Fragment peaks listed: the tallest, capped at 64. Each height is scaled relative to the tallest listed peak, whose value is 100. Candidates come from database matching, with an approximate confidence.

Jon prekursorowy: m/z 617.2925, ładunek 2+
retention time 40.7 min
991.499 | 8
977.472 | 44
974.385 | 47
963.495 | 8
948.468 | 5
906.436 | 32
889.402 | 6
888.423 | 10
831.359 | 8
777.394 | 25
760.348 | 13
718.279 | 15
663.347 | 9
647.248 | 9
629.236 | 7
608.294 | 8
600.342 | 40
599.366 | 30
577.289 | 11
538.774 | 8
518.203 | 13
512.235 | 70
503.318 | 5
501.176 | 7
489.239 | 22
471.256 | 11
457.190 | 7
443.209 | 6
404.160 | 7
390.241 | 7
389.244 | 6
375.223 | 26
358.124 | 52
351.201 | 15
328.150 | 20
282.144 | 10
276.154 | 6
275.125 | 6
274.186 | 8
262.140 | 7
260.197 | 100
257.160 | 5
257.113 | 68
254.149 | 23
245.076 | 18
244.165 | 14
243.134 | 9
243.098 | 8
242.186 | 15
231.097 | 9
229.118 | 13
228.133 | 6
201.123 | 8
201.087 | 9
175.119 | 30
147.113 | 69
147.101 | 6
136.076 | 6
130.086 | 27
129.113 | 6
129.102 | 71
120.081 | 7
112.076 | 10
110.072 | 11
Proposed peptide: (fo)-EVAENC(cam)KDIK [90%]
Modified residues: formylation on the N-terminus and carbamidomethylation on C6
Calculated monoisotopic mass: 1232.5707 Da
Precursor error: -0.2 ppm
Explained intensity: 54%
Backbone bonds with an ion: 9 of 9
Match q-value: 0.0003
Precursor neutral mass: 1232.570 Da
Order not fixed by the main ion series: none
Peak labels: y1-H2O at 129.102, y1-NH3 at 130.086, y1 at 147.113, AE internal at 201.087, a2 at 229.118, y2-H2O at 242.186, b2 at 257.113, y2 at 260.197, b3 at 328.150, y3 at 375.223, C(cam)KD internal at 404.160, b4 at 457.190, y8 2+ at 489.239, y4 at 503.318, NC(cam)KD internal at 518.203, y9 2+ at 538.774, y5 at 663.347, y6 at 777.394, y7-H2O at 888.423, y7-NH3 at 889.402, y7 at 906.436, b8 at 974.385, y8 at 977.472

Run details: Taxonomy: Mus musculus. The sample: genotype: wild type; material: heart; extract: integral membrane fraction (carbonate-extracted); time: adult. Digestion: trypsin.